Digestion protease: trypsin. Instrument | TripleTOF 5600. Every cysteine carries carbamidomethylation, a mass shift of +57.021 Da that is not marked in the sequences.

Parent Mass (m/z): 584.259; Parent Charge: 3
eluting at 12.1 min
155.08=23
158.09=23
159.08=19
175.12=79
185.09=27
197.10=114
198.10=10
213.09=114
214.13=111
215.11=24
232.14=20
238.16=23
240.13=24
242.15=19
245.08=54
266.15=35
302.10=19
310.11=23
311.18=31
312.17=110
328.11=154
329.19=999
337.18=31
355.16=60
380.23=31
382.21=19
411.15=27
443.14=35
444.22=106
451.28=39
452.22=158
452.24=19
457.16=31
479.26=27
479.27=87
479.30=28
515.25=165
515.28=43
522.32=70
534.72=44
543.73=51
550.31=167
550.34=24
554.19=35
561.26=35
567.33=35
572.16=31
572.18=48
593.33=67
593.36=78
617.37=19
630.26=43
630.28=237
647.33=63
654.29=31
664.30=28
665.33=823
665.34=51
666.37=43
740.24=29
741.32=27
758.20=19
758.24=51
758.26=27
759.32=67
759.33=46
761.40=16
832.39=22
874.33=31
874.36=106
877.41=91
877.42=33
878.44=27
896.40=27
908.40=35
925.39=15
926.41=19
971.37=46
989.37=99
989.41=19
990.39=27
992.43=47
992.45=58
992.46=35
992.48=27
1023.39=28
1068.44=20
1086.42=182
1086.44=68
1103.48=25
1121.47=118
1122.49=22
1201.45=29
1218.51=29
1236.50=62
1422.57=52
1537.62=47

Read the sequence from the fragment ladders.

The neutral mass calculated from the precursor m/z 584.259 and charge 3+ is 1749.755 Da.

The y series is read from the C-terminus and starts from water plus a proton (19.018):
y1 175.12: +156.10 = R
y2 232.14: +57.02 = G
y3 329.19: +97.05 = P
y4 444.22: +115.03 = D
y5 515.25: +71.03 = A
y6 630.28: +115.03 = D
y7 759.33: +129.05 = E
y8 874.36: +115.03 = D
y9 989.37: +115.01 = D
y10 1086.44: +97.07 = P
y11 1201.45: +115.01 = D
y? 1537.62: +336.17 = a gap of unknown composition
What remains between the final y ion and the whole peptide (MH+)? 213.14 = possibly G + R (order not shown)

b ladder, starting at 1.007 for a proton, read from the N-terminus:
b2 214.13: +213.12 = possibly G + R, or N + V (order not shown)
b3 311.18: +97.05 = P
b5 479.27: +168.09 = possibly A + P (order not shown)
b6 550.31: +71.04 = A
b7 665.34: +115.03 = D
b9 877.41: +212.07 = possibly D + P (order not shown)
b10 992.45: +115.04 = D
b12 1236.50: +244.05 = possibly D + E (order not shown)
b? 1422.57: +186.07 = possibly W, or A + D, or E + G (order not shown)
From the final b ion to the full peptide (MH+, water subtracted): 310.18 = a gap of unknown composition

Combined: [213.12 Da]P[168.09 Da]ADPDDEDADPGR. These steps give only the mass of each gap.

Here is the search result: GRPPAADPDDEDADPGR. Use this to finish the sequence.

GR accounts for the 213.12 gap (calc. 213.123).
PA accounts for the 168.09 gap (calc. 168.090).
Whole peptide: calculated 1749.755 Da, measured 1749.755.

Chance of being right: 0.99
Marked peaks: 155.08 = internal PG, 158.09 = y1-NH3, 175.12 = y1, 185.09 = internal DP-CO, 197.10 = b2-NH3, 198.10 = b2-NH3 iso1, 213.09 = internal DP, 214.13 = b2, 215.11 = y2-NH3, 232.14 = y2, 240.13 = b5^2+, 245.08 = internal DE, 266.15 = internal PPA, 302.10 = internal DAD, 311.18 = b3, 312.17 = y3-NH3, 328.11 = internal DPD, 329.19 = y3, 337.18 = internal PPAA, 355.16 = internal PAAD, 443.14 = internal DPDD, 444.22 = y4, 451.28 = a5, 452.22 = internal PPAAD, 457.16 = internal PDDE, 479.27 = b5, 515.25 = y5, 522.32 = a6, 534.72 = y10-H2O^2+, 543.73 = y10^2+, 550.31 = b6, 561.26 = b11^2+, 572.18 = internal PDDED, 630.28 = y6, 647.33 = b7-H2O, 654.29 = b13^2+, 665.34 = b7, 741.32 = y7-H2O, 759.33 = y7, 874.36 = y8, 877.41 = b9, 971.37 = y9-H2O, 989.37 = y9, 992.45 = b10, 1068.44 = y10-H2O, 1086.44 = y10, 1103.48 = b11-H2O, 1121.47 = b11, 1122.49 = b11 iso1, 1201.45 = y11, 1218.51 = b12-H2O, 1236.50 = b12, 1422.57 = b14, 1537.62 = y15